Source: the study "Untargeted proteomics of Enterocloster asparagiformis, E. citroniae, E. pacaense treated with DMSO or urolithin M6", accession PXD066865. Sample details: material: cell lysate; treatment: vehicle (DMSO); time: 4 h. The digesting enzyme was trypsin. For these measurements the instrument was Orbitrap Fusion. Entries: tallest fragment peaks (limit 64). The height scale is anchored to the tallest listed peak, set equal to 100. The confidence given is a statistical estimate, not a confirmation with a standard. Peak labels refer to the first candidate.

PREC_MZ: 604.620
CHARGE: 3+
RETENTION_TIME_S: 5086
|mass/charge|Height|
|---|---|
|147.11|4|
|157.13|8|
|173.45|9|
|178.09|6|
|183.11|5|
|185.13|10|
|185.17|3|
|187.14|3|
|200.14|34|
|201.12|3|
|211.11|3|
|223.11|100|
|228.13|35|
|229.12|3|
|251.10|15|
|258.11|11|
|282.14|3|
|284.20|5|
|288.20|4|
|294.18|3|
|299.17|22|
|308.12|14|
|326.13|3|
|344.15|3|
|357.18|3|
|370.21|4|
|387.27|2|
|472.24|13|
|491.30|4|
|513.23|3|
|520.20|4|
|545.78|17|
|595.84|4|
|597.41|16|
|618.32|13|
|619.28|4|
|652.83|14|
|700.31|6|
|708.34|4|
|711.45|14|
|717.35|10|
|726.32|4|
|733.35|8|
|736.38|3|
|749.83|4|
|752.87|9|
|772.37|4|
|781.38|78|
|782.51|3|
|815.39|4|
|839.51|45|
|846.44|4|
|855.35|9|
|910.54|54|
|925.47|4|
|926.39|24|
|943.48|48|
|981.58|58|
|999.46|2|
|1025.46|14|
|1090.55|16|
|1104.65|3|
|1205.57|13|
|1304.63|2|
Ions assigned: 147.11 is y1; 201.12 is EV-28 internal; 211.11 is EV-18 internal; 223.11 is a2; 229.12 is EV internal; 251.10 is b2; 258.11 is GAE internal; 308.12 is b3; 326.13 is EVD-18 internal; 344.15 is EVD internal; 357.18 is GAEV internal; 472.24 is y8(2+); 545.78 is y9(2+); 618.32 is y5; 652.83 is y11(2+); 708.34 is y12-18(2+); 717.35 is y12(2+); 733.35 is y6; 752.87 is y13(2+); 772.37 is y14-18(2+); 781.38 is y14(2+); 846.44 is y7; 925.47 is y8-18; 943.48 is y8; 1090.55 is y9; 1205.57 is y10
Candidate: SYGAEVDFPIDGREEK
Estimated confidence: 0.99
Modified residues: none | Formula: C79H118N20O29 | Calculated mass: 1810.8374 Da | Intensity explained: 49% | Bond coverage: 11 of 15 | Source protein: Leucine--tRNA ligase (leuS, A0ABV2FTY5) | Protein positions: 225-240 | Taxon: Enterocloster citroniae | Stretches of unproven order: S1-Y2, G12-E15
Likely interfering peptide: NLAAGANPIVLR/2 at m/z 604.86, with 228.13 is b2; 288.20 is y2; 299.17 is b3; 370.21 is b4; 387.27 is y3; 597.41 is y5; 711.45 is y6; 839.51 is y8; 910.54 is y9; 981.58 is y10